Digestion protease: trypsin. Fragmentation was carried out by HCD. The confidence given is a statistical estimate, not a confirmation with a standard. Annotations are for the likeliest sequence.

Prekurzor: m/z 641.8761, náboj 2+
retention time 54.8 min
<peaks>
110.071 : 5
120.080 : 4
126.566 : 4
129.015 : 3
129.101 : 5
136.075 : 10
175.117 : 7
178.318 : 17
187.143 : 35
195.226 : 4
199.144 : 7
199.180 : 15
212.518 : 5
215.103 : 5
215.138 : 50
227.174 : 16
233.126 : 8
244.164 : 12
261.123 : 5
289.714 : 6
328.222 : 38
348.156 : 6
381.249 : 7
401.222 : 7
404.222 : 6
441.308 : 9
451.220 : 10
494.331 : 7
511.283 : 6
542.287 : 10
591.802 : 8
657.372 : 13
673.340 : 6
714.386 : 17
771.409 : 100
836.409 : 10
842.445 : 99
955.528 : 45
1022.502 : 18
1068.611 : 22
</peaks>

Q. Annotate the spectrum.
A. y1 = 175.117, y4 = 404.222, y7 = 657.372, y8 = 714.386, y9 = 771.409, y10 = 842.445, y11 = 955.528, y12 = 1068.611, b2 = 215.138, b3 = 328.222, b4 = 441.308, b5-H2O = 494.331, a2 = 187.143, int IL-CO = 199.180, int IL = 227.174

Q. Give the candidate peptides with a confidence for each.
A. TILLAGGGPVAASR
Reliability: secure

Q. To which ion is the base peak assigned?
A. The peak at m/z 771.409 belongs to y9, i.e. the last 9 residues (GGGPVAASR), charge 1+.